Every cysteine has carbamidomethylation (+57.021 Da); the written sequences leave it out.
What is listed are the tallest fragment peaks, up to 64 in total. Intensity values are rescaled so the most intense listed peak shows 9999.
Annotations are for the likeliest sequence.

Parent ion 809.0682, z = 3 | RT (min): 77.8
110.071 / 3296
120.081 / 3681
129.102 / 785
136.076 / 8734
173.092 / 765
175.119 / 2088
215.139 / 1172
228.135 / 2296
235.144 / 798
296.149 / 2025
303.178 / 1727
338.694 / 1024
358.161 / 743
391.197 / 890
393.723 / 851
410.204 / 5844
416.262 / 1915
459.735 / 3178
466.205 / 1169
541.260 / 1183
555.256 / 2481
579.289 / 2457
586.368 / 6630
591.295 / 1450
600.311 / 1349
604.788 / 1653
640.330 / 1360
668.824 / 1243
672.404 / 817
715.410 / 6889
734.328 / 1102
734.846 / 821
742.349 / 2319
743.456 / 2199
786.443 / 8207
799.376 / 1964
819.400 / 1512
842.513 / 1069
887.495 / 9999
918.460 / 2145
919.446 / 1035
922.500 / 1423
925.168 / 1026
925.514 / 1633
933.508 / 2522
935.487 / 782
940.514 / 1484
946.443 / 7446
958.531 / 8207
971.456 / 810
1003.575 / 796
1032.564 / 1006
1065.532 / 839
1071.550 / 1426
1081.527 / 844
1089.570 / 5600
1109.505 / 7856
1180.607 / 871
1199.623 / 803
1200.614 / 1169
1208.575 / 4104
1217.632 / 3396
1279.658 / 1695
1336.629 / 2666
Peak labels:
* 175.119 = y1
* 303.178 = y2
* 416.262 = y3
* 586.368 = y5
* 715.410 = y6
* 786.443 = y7
* 393.723 = y7 2+
* 887.495 = y8
* 958.531 = y9
* 1089.570 = y10
* 1217.632 = y11
* 466.205 = b4
* 579.289 = b5
* 742.349 = b6
* 799.376 = b7
* 946.443 = b8
* 1109.505 = b9
* 555.256 = b9 2+
* 1208.575 = b10
* 604.788 = b10 2+
* 1336.629 = b11
* 668.824 = b11 2+
* 940.514 = y9-H2O
* 1199.623 = y11-H2O
* 1200.614 = y11-NH3
* 600.311 = y11-H2O 2+
* 173.092 = int(AT)
* 228.135 = int(NL)
* 391.197 = int(NLY)
* 110.071 = immonium H
* 120.081 = immonium F
* 136.076 = immonium Y
Candidate: DVHNLYGFYVQMATAEGLIQR, 99%
Molecular formula: C109H165N29O32S
Mass error: -2.8 ppm
Explained intensity: 72%
Bond coverage: 16 of 20
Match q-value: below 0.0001
Observed mass: 2424.183 Da
Residues the ladder does not order: D1-N4, G17-L18

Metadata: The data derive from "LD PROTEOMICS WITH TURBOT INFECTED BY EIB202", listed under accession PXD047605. Species of origin: Scophthalmus maximus. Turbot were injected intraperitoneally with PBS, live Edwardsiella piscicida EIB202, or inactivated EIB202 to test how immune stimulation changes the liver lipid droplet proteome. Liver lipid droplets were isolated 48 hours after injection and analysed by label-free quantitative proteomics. Sample details: material: liver lipid droplets; time: 48 hours post-injection; treatment: PBS injection (control). The sample was digested using trypsin. MS/MS on Q Exactive HF, fragmentation by HCD.